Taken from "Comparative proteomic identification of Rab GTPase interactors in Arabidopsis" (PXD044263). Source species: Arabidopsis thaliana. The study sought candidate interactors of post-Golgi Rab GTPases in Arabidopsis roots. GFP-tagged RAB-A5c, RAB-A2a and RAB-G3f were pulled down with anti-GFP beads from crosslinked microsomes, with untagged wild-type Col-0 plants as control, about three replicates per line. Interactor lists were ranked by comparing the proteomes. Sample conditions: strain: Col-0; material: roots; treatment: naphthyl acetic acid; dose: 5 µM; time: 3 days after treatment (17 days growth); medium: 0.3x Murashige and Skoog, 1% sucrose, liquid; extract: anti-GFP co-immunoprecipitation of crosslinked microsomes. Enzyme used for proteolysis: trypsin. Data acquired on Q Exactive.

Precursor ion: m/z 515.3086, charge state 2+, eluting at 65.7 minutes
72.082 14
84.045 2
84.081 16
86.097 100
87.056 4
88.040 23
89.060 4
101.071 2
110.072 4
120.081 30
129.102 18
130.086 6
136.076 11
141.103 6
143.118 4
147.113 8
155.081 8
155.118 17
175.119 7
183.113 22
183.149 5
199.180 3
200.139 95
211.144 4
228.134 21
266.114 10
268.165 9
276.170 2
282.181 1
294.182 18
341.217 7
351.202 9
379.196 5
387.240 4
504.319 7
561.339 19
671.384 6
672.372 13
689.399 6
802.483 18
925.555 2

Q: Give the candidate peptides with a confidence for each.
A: NLLQGPLFK
Match confidence: very strong

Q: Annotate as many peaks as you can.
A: y1 (147.113) | y2 (294.182) | y4 (504.319) | y5 (561.339) | y6 (689.399) | y7 (802.483) | b2 (228.134) | b3 (341.217) | y1-H2O (129.102) | y1-NH3 (130.086) | y2-H2O (276.170) | y6-NH3 (672.372) | a1 (87.056) | a2 (200.139) | internal GP (155.081) | internal PL-CO (183.149) | internal PL (211.144) | internal GPL (268.165) | immonium Q-NH3 (84.045) | immonium K-NH3 (84.081) | immonium L/I (86.097) | immonium Q (101.071) | immonium F (120.081)

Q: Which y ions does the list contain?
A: y1, y2, y4, y5, y6 and y7.

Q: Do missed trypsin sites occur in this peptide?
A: Missed sites: 0.

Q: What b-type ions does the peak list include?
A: b2 and b3.

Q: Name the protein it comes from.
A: Uncharacterized protein At2g30880 (At2g30880, O80853), residues 82 to 90; number of other genes with the same peptide: 1.